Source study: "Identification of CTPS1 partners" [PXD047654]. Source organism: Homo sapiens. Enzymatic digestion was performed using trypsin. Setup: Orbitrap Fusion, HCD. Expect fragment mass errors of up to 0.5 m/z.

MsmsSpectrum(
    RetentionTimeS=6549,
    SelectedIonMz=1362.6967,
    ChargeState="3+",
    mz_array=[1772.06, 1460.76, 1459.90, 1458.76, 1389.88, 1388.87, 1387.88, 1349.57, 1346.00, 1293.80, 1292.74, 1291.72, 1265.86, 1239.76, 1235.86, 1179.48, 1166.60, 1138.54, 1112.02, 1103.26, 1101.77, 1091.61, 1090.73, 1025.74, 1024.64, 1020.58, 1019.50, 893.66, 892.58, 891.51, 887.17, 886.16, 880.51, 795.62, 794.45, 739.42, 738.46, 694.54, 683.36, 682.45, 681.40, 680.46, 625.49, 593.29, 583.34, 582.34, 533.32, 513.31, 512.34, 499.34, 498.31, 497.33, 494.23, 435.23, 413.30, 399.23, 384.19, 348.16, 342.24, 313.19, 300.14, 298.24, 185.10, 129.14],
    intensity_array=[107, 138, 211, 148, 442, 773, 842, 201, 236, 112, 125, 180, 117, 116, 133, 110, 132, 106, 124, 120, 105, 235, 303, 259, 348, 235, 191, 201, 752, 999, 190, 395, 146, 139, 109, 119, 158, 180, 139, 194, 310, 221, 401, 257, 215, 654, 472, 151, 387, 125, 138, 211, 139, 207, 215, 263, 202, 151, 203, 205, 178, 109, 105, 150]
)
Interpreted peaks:
ion	m/z
y8	891.51
y13	1387.88
y5	582.34
b6	625.49
y17^2	886.16
b5	512.34
b10	1024.64
y6	681.40
y10	1090.73
b10 13C	1025.74
y10 13C	1091.61
b4	413.30
y5 13C	583.34
y4	435.23
b3	342.24
b26^2	1349.57
y9	1019.50
y13^2	694.54
b13-H2O	1291.72
b7	738.46
b5 13C	513.31
y3	348.16
y1-H2O	129.14
y14	1458.76
b8	795.62
y7	794.45
What it could be:
#1 IDLAVLLGKTPSTMENDSSNLDPSQAPSLAQPLVFSNSK as its M+1 isotope (good)
Molecular formula: C177H290N46O62S | Calculated monoisotopic mass: 4084.0674 Da | Taxon: Homo sapiens | Precursor neutral mass: 4085.068 Da (M+1 peak) | Order not fixed by the main ion series: I1-L3, K9-T10, P11-D22, P23-Q25, P27-L29, N37-K39